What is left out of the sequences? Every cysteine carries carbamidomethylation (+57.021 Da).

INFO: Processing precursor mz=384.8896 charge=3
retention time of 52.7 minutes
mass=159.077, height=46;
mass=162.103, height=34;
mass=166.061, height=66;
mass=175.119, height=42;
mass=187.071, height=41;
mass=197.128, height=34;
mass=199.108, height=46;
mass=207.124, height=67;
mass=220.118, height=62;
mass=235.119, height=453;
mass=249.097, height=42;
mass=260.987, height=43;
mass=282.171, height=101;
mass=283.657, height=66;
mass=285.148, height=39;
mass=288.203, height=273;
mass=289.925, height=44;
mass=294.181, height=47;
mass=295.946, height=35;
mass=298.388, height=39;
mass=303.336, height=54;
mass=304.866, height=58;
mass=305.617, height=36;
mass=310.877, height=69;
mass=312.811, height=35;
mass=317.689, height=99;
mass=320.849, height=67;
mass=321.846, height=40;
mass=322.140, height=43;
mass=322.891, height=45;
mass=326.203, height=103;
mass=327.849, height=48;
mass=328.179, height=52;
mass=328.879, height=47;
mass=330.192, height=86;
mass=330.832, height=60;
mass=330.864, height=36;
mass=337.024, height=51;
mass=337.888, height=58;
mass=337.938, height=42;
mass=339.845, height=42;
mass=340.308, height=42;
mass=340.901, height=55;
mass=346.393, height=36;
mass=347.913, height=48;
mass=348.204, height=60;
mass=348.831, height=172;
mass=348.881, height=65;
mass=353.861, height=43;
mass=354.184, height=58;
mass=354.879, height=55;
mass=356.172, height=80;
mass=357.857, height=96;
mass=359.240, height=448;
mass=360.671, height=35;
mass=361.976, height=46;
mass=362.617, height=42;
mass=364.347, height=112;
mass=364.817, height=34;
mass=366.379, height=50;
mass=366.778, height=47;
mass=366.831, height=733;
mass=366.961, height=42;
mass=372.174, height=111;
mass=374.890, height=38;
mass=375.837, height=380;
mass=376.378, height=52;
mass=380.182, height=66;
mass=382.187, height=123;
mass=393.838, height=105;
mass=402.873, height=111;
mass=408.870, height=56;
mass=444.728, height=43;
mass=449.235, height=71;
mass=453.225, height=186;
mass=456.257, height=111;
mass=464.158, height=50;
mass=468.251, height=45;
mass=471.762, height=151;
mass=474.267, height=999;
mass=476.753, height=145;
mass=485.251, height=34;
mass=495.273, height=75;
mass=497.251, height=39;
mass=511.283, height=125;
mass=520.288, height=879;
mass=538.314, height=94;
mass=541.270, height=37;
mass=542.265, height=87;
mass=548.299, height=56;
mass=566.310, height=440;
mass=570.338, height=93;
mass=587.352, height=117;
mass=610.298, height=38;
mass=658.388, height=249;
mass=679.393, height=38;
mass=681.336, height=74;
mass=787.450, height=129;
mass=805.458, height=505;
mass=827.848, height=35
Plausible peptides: {"LPHFALDALR": 0.99}
Formula: C54H85N15O13
Theoretical neutral mass: 1151.6451 Da
Error: +1.6 ppm
Intensity explained: 54%
Bond coverage: 9 of 9
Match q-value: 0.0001
Residues the ladder does not order: none
Peak annotations: 474.27 is y4, 520.29 is y9²⁺, 805.46 is y7, 235.12 is int PH, 359.24 is y3, 566.31 is b5, 288.20 is y2, 658.39 is y6, 453.23 is int PHFA, 471.76 is y8²⁺, 787.45 is y7-H2O, 511.28 is y9-H2O²⁺, 382.19 is int PHF, 587.35 is y5, 456.26 is y4-H2O, 538.31 is a5, 330.19 is b3-H2O, 356.17 is int HFA, 495.27 is b4, 681.34 is int PHFALD, 207.12 is int PH-CO, 283.66 is b5²⁺, 348.20 is b3, 548.30 is b5-H2O, 294.18 is y5²⁺, 159.08 is int DA-CO, 175.12 is y1, 187.07 is int DA, 679.39 is b6

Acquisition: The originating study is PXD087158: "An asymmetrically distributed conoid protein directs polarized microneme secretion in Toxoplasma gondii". In terms of species, the sample is from Toxoplasma gondii ME49. The digestion used trypsin.